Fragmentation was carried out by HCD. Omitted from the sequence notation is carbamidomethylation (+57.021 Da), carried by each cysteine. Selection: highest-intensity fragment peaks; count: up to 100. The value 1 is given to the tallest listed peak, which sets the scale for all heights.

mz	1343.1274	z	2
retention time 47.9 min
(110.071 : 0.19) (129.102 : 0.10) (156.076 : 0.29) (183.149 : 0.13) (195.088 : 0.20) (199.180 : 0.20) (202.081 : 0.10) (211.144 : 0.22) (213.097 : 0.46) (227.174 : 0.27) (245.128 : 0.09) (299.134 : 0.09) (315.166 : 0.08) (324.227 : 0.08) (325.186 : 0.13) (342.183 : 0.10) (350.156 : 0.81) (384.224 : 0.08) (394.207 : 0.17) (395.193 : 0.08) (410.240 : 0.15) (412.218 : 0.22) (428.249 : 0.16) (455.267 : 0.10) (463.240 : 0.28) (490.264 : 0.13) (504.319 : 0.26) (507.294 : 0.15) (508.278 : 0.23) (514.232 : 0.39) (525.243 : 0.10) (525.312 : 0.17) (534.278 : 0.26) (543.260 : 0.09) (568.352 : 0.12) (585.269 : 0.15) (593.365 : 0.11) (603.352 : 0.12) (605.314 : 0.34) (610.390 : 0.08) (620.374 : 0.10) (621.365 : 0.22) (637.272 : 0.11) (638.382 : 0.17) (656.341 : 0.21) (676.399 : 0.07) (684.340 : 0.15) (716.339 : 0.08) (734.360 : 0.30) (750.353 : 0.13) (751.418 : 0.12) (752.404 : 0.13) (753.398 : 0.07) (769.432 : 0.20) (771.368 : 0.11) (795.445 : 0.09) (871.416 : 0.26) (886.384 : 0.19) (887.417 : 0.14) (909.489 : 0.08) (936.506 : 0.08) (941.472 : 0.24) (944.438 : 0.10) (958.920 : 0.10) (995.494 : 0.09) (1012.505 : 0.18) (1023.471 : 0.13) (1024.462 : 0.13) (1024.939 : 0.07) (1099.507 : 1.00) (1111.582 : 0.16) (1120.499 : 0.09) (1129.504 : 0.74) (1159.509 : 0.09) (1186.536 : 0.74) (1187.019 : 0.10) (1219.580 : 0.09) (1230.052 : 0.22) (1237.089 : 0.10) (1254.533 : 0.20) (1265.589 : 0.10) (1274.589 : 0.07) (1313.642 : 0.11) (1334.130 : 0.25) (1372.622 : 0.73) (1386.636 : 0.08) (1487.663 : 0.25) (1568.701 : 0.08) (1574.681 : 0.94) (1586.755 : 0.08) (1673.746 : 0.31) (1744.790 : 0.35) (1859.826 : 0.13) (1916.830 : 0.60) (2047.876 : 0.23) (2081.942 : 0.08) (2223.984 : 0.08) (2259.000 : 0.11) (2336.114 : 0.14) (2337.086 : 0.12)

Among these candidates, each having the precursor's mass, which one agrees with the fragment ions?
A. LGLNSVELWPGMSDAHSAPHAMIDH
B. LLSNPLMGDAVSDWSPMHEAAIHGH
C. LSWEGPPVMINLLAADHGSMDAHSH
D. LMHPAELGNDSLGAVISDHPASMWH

B. Per candidate, the matched b and y ions number 5 for A, 34 for B, 2 for C and 3 for D.

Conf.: near certain
What each peak is:
m/z 110.071: imm(H)
m/z 156.076: y1
m/z 183.149: internal PL-CO
m/z 195.088: y2-H2O
m/z 199.180: a2
m/z 202.081: internal SN
m/z 211.144: internal PL
m/z 213.097: y2
m/z 227.174: b2
m/z 299.134: internal SNP
m/z 315.166: internal LSN
m/z 325.186: internal NPL
m/z 342.183: internal PLM
m/z 350.156: y3
m/z 410.240: b4-H2O
m/z 412.218: internal LSNP
m/z 428.249: b4
m/z 463.240: y4
m/z 507.294: b5-H2O
m/z 508.278: b5-NH3
m/z 514.232: internal PLMGD
m/z 525.312: b5
m/z 534.278: y5
m/z 585.269: internal PLMGDA
m/z 605.314: y6
m/z 610.390: a6
m/z 620.374: b6-H2O
m/z 621.365: b6-NH3
m/z 637.272: internal PMHEAA
m/z 638.382: b6
m/z 716.339: y7-H2O
m/z 734.360: y7
m/z 751.418: b7-H2O
m/z 752.404: b7-NH3
m/z 769.432: b7
m/z 871.416: y8
m/z 941.472: b9
m/z 958.920: y18++
m/z 995.494: b10-NH3
m/z 1012.505: b10
m/z 1099.507: y10
m/z 1111.582: b11
m/z 1120.499: y21-H2O++
m/z 1129.504: y21++
m/z 1186.536: y11
m/z 1230.052: y23++
m/z 1237.089: b23++
m/z 1265.589: b24++
m/z 1313.642: b13
m/z 1334.130: prec-H2O++
m/z 1372.622: y12
m/z 1487.663: y13
m/z 1574.681: y14
m/z 1586.755: b15
m/z 1673.746: y15
m/z 1744.790: y16
m/z 1859.826: y17
m/z 1916.830: y18
m/z 2047.876: y19
m/z 2336.114: b22